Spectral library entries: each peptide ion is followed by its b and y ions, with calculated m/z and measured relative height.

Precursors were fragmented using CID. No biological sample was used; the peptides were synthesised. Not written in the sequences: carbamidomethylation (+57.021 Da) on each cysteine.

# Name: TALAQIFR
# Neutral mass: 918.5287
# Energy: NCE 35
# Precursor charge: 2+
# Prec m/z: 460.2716
mz	abundance	annotation
173.09	44	b2+
175.12	39	y1+
282.17	2	y4++
286.18	28	b3+
322.19	24	y2+
357.21	19	b4+
374.23	48	y6++
409.75	12	y7++
435.27	23	y3+
485.27	11	b5+
563.33	44	y4+
598.36	15	b6+
634.37	77	y5+
745.42	22	b7+
747.45	100	y6+
818.49	2	y7+

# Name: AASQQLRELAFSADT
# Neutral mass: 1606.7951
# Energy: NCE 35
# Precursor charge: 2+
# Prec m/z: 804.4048
mz	abundance	annotation
235.09	2	y2+
306.13	3	y3+
358.17	1	b4+
378.21	1	b7++
393.16	20	y4+
442.73	1	b8++
486.23	2	b5+
499.27	1	b9++
505.25	1	y9++
534.79	11	b10++
540.23	25	y5+
561.79	1	y10++
599.31	8	b6+
608.33	33	b11++
611.27	15	y6+
625.82	1	y11++
651.84	33	b12++
687.36	10	b13++
689.85	1	y12++
724.35	4	y7+
733.37	3	y13++
744.88	53	b14++
755.42	5	b7+
768.89	1	y14++
853.39	2	y8+
884.46	6	b8+
997.54	47	b9+
1009.49	4	y9+
1068.58	76	b10+
1122.58	2	y10+
1215.65	100	b11+
1250.64	1	y11+
1302.68	11	b12+
1373.72	4	b13+
1465.73	1	y13+
1488.74	1	b14+

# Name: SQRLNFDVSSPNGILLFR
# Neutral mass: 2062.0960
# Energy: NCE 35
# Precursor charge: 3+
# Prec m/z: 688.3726
mz	abundance	annotation
216.10	1	b2+
218.14	1	y3++
243.15	2	b4++
300.17	1	b5++
322.19	17	y2+
331.22	2	y5++
372.20	2	b3+
431.21	9	b7++
435.27	19	y3+
465.28	71	y8++
480.75	35	b8++
485.28	6	b4+
508.80	21	y9++
524.26	15	b9++
548.36	38	y4+
552.31	11	y10++
567.78	44	b10++
599.33	7	b5+
601.85	5	y11++
616.31	6	b11++
659.36	11	y12++
661.44	9	y5+
673.33	15	b12++
701.84	5	b13++
718.46	13	y6+
746.39	6	b6+
758.38	38	b14++
789.92	2	y14++
814.92	24	b15++
832.50	10	y7+
846.46	1	y15++
861.42	14	b7+
871.47	28	b16++
924.51	3	y16++
929.56	100	y8+
945.00	8	b17++
960.49	22	b8+
988.54	1	y17++
1016.59	17	y9+
1047.52	14	b9+
1103.62	23	y10+
1134.55	36	b10+
1202.69	2	y11+